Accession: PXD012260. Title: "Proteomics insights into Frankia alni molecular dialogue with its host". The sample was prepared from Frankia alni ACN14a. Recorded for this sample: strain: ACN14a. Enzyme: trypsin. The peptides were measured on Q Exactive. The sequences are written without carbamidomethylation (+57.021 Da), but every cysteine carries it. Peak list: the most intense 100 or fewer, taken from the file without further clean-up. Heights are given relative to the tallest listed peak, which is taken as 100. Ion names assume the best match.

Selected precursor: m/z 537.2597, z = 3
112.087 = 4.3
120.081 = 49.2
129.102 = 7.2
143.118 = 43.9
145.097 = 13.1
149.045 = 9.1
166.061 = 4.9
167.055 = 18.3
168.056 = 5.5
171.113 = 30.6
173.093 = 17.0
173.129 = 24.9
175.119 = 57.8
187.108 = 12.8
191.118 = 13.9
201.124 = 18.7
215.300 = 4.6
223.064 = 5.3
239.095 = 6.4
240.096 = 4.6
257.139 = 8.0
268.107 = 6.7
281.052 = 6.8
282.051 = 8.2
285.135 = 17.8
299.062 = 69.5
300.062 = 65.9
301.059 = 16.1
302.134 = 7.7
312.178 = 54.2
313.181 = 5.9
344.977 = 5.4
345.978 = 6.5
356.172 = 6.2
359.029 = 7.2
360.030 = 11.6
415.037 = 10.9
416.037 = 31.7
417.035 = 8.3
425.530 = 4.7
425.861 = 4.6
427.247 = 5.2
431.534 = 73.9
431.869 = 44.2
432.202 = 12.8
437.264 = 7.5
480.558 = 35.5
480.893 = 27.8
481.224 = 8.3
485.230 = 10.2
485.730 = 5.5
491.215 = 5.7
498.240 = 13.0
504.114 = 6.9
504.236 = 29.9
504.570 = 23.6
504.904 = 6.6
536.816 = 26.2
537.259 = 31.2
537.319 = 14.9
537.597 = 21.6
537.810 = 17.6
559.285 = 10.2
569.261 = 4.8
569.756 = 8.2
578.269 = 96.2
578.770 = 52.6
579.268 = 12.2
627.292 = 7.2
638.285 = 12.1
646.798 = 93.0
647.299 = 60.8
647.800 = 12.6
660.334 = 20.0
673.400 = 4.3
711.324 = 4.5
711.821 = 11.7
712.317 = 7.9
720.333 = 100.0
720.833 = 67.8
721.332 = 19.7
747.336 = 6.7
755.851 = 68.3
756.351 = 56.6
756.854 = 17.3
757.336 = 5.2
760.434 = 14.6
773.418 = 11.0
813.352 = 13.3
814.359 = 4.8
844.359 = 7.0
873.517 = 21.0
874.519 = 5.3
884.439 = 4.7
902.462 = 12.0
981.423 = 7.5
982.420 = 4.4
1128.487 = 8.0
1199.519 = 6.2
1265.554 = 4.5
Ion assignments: 175.119 -> y1 +R; 312.178 -> y2 +H; 498.240 -> y4 +GE; 813.352 -> y7 +GEE; 485.230 -> y8^2+ +R; 578.269 -> y9^2+ +W; 646.798 -> y10^2+ +H; 431.534 -> y10^3+; 720.333 -> y11^2+ +F; 480.558 -> y11^3+; 755.851 -> y12^2+ +A; 504.236 -> y12^3+; 171.113 -> b2 +VA; 569.261 -> y9-H2O^2+; 569.756 -> y9-NH3^2+; 638.285 -> y10-NH3^2+; 711.324 -> y11-H2O^2+; 711.821 -> y11-NH3^2+; 747.336 -> y12-NH3^2+; 143.118 -> a2; 537.259 -> prec^3+; 257.139 -> FH-CO internal; 285.135 -> FH internal; 356.172 -> AFH internal; 112.087 -> imm. R-NH3; 120.081 -> imm. F; 313.181 -> y2 isotope; 431.869 -> y10^3+ isotope; 432.202 -> y10^3+ 2nd isotope; 480.893 -> y11^3+ isotope; 481.224 -> y11^3+ 2nd isotope; 485.730 -> y8^2+ isotope; 504.570 -> y12^3+ isotope; 504.904 -> y12^3+ 2nd isotope; 537.597 -> prec^3+ isotope; 578.770 -> y9^2+ isotope; 579.268 -> y9^2+ 2nd isotope; 647.299 -> y10^2+ isotope; 647.800 -> y10^2+ 2nd isotope; 712.317 -> y11-NH3^2+ isotope; 720.833 -> y11^2+ isotope; 721.332 -> y11^2+ 2nd isotope; 756.351 -> y12^2+ isotope; 756.854 -> y12^2+ 2nd isotope; 814.359 -> y7 isotope
ID: VAFHWRGEEGEHR
Probability correct: 0.99
Formula: C71H100N24O20 | Monoisotopic mass: 1608.7546 Da | Explained intensity: 67% | Bond coverage: 9 of 12 | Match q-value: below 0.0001 | Taxon: Frankia alni | Neutral mass: 1608.757 Da | Residues the ladder does not order: G7-E9, G10-E11
Probably mixed in: TAELTGETPR (2+, m/z 537.78): 173.093 -> b2; 302.134 -> b3; 559.285 -> y5; 660.334 -> y6; 773.418 -> y7; 902.462 -> y8